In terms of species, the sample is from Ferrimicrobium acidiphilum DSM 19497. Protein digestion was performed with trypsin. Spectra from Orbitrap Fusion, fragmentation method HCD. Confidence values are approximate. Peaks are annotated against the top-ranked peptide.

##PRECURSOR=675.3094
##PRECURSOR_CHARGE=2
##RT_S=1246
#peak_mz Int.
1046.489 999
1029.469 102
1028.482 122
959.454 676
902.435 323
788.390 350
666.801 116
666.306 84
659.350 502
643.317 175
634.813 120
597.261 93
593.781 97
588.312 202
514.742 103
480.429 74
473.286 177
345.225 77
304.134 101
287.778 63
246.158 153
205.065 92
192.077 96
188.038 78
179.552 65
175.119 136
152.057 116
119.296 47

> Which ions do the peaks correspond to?
mz,ion
175.119,y(1)
246.158,y(2)
345.225,y(3)
473.286,y(4)
588.312,y(5)
659.350,y(6)
788.390,y(7)
902.435,y(8)
959.454,y(9)
1046.489,y(10)
597.261,y(11)^2
304.134,b(3)
1028.482,y(10)-H2O
1029.469,y(10)-NH3
514.742,y(10)-H2O^2
666.306,p-H2O^2
666.801,p-NH3^2
205.065,internal-GM(ox)

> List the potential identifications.
#1 VGM(ox)SGNEADQVAR [99%]

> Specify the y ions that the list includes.
y1, y2, y3, y4, y5, y6, y7, y8, y9, y10 and y11.